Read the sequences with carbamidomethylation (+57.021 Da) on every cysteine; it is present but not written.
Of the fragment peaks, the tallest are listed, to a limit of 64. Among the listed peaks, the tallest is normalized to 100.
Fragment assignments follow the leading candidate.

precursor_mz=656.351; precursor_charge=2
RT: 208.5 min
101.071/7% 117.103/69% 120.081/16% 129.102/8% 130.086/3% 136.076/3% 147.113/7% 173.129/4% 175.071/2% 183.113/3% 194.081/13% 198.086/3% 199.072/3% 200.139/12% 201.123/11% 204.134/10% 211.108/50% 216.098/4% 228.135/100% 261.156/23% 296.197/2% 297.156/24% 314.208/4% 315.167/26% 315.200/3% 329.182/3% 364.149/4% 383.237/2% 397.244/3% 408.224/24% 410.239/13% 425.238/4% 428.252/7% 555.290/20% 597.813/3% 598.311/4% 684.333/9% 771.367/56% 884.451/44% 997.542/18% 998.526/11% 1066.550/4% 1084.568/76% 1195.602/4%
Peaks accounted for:
y1: 147.113
y2: 204.134
y3: 261.156
y4: 408.224
y5: 555.290
y6: 684.333
y7: 771.367
y8: 884.451
y9: 997.542
y10: 1084.568
b2: 228.135
b3: 315.167
b4: 428.252
y1-H2O: 129.102
y1-NH3: 130.086
y10-H2O: 1066.550
y11-NH3: 1195.602
y11-H2O++: 597.813
b2-NH3: 211.108
b3-H2O: 297.156
b4-H2O: 410.239
a2: 200.139
int SL-CO: 173.129
int SL-H2O: 183.113
int QS-H2O: 198.086
int SL: 201.123
int QS: 216.098
int SLI-H2O: 296.197
int SLI: 314.208
int QSL: 329.182
int SEF: 364.149
immonium Q: 101.071
immonium F: 120.081
y11-H2O++ 13C: 598.311
Best hit: VQSLISEFFGGK
Match confidence: 99%
PTMs: none; Chemical formula: C61H94N14O18; Calculated mass: 1310.6871 Da; Cleavages seen: 10 of 11; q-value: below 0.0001; Measured neutral mass: 1310.687 Da; Residues the ladder does not order: V1-Q2

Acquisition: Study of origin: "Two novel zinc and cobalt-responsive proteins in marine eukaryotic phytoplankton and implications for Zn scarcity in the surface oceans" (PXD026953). Log-phase biomass pooled from duplicate cultures; SDS/HEPES lysis, DTT/iodoacetamide, magnetic bead (SP3-like) cleanup, overnight trypsin digestion; reverse-phase LC-MS/MS on a Q Exactive, technical triplicate injections, spectral counting. The peptides come from proteins digested with trypsin. The instrument was Q Exactive.